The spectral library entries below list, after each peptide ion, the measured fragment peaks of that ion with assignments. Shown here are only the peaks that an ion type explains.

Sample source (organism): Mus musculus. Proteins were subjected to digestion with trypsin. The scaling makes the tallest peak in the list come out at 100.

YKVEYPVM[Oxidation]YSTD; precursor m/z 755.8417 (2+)
136.076;100 "Imm-Y"
217.082;26 "y2-H2O"
235.092;65 "y2"
292.165;34 "b2"
304.113;16 "y3-H2O"
344.164;62 "int. PVM[Oxidation]"
390.701;13 "b6(2+)"
392.182;14 "int. VEY"
507.226;33 "int. YPVM[Oxidation]"
513.751;12 "b8(2+)"
520.276;29 "b4"
594.259;16 "int. PVM[Oxidation]YS"
683.339;37 "b5"
764.348;15 "y7-CH4SO"
828.341;18 "y7"
879.461;37 "b7"
962.500;16 "b8-CH4SO"
1026.493;30 "b8"
1189.566;12 "b9"
Match confidence: high